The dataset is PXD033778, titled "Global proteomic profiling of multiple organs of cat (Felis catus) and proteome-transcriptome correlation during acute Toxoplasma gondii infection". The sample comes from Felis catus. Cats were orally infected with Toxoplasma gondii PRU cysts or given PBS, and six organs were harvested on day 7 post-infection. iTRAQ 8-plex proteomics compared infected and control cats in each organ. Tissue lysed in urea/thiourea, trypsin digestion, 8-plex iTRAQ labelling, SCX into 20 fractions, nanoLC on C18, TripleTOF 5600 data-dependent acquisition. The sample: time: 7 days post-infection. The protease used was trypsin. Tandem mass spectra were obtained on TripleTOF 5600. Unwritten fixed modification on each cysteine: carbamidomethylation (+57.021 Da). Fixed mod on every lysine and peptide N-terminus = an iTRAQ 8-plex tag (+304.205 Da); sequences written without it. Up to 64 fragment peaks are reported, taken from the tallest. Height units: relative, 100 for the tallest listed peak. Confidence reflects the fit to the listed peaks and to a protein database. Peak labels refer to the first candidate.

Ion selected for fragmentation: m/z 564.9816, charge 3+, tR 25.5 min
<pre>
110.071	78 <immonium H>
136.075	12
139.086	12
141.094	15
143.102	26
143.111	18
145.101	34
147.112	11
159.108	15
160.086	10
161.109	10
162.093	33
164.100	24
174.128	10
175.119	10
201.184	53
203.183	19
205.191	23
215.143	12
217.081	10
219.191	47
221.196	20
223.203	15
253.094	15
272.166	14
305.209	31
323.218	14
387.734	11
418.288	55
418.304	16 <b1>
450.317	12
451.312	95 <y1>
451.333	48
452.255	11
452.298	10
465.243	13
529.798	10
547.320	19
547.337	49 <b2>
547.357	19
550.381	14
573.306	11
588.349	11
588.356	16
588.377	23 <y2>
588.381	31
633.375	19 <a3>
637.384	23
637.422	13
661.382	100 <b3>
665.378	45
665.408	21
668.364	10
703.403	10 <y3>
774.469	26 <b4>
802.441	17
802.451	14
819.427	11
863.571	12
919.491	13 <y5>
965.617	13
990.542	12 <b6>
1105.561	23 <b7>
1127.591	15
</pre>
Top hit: LENITDDHK
How sure: 99%
Other candidates: n/a
Mods: only the fixed ones | Elemental formula: C59[13C]14H121N19[15N]2O24 | Monoisotopic mass: 1691.9304 Da | Precursor mass error: -4.4 ppm | Explained intensity: 32% | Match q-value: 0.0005